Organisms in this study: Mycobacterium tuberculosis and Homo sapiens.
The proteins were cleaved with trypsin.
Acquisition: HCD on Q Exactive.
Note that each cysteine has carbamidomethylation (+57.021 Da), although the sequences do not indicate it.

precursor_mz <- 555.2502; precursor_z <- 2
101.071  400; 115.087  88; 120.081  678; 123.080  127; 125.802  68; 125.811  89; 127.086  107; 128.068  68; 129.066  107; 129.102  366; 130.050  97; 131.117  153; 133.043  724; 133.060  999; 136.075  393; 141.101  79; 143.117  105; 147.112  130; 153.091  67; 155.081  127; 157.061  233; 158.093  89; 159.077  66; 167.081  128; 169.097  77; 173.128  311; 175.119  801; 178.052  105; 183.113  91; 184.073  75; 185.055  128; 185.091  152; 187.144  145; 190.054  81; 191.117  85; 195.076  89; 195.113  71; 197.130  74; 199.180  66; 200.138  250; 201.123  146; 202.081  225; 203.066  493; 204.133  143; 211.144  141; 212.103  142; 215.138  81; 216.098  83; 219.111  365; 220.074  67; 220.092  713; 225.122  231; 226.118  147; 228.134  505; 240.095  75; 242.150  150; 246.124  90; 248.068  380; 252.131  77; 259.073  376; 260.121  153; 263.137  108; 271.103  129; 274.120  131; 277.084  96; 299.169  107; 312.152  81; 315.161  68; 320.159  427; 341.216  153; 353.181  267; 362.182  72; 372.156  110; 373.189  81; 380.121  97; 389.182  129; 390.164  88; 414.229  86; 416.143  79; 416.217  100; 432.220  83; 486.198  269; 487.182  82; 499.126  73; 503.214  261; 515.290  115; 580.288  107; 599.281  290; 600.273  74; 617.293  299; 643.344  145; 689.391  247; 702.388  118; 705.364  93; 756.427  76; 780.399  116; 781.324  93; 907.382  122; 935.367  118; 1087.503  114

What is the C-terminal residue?
Asparagine, i.e. N.

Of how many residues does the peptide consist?
9 residues in total.

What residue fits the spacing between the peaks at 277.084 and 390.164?
With a residue mass of 113.084, leucine or isoleucine (L/I) matches the gap of 113.080.

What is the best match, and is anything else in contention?
EM(ox)LNLLCSN (0.99)

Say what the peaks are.
133.060  y1
220.092  y2
380.121  y3
277.084  b2
390.164  b3
617.293  b5
202.081  y2-H2O
203.066  y2-NH3
259.073  b2-H2O
372.156  b3-H2O
486.198  b4-H2O
487.182  b4-NH3
599.281  b5-H2O
600.273  b5-NH3
341.216  internal LNL
133.043  C(cam) immonium

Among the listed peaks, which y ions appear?
y1, y2 and y3.

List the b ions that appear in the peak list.
b2, b3 and b5.

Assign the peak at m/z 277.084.
Ion: b2. m/z: 277.084. Corresponds to the first 2 residues (EM), charge 1+.